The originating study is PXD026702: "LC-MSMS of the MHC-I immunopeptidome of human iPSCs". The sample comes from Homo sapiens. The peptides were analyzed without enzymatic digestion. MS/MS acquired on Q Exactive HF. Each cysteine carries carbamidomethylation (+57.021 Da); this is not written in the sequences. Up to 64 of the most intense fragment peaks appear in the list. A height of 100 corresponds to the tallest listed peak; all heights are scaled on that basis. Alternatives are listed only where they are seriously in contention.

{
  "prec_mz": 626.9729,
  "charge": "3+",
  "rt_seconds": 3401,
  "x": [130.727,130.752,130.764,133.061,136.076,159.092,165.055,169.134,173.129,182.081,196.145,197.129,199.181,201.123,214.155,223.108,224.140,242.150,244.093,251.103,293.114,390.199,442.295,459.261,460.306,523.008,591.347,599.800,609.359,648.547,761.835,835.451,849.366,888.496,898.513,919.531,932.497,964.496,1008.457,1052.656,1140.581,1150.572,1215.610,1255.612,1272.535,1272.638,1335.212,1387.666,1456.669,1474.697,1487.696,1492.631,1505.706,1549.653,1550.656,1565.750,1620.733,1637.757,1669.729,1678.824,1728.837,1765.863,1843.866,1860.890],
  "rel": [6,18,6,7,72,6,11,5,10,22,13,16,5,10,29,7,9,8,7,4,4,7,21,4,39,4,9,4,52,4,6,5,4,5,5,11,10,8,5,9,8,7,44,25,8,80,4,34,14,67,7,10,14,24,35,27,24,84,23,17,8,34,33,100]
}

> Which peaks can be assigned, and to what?
y1	133.06
immonium Y	136.08
a2	214.16
int(YS-28)	223.11
b2-18	224.14
b2	242.15
y2-18	244.09
int(YS)	251.10
y3	390.20
y11-17^2	599.80
y8	932.50
y11	1215.61
y12-17	1255.61
y12	1272.64
y13	1387.67
y14	1474.70
y15-17	1620.73
y15	1637.76
b16-18	1728.84

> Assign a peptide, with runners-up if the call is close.
QIYSDGPGEALRAMKEN (99%)